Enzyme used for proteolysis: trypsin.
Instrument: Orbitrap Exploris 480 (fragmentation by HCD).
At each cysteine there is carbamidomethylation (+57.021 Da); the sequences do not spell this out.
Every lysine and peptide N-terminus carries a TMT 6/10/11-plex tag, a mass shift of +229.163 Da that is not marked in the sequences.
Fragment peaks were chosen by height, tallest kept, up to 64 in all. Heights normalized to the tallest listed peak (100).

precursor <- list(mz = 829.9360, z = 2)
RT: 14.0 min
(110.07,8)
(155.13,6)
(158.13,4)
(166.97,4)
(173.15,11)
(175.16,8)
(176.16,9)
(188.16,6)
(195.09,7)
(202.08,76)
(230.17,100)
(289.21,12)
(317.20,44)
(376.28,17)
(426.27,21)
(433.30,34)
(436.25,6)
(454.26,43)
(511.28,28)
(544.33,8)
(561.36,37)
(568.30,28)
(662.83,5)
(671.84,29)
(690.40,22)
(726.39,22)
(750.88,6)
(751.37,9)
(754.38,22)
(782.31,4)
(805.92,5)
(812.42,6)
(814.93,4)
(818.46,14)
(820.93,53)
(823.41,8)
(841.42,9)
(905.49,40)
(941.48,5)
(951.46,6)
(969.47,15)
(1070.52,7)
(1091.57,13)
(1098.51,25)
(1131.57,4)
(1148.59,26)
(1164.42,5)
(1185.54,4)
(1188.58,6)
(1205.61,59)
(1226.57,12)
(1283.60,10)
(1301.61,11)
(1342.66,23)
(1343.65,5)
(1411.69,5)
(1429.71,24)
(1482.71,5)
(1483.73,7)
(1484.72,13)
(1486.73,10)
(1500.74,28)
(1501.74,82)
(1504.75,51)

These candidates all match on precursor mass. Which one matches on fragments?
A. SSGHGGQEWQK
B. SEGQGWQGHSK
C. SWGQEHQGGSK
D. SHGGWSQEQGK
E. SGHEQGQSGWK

The peptide is SHGGWSQEQGK (D). Matched b and y ion counts: 6 for A, 5 for B, 5 for C, 21 for D and 7 for E.

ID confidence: 99%
Annotated peaks: 110.07 immonium H | 195.09 internal HG | 230.17 cleaved tag | 289.21 a1 | 317.20 b1 | 376.28 y1 | 426.27 a2 | 433.30 y2 | 436.25 b2-H2O | 454.26 b2 | 511.28 b3 | 544.33 y3-NH3 | 561.36 y3 | 568.30 b4 | 662.83 y10-H2O++ | 671.84 y10++ | 690.40 y4 | 726.39 a5 | 754.38 b5 | 818.46 y5 | 820.93 p-H2O++ | 823.41 b6-H2O | 841.42 b6 | 905.49 y6 | 941.48 a7 | 951.46 b7-H2O | 969.47 b7 | 1070.52 a8 | 1091.57 y7 | 1098.51 b8 | 1131.57 y8-NH3 | 1148.59 y8 | 1188.58 y9-NH3 | 1205.61 y9 | 1226.57 b9 | 1283.60 b10 | 1342.66 y10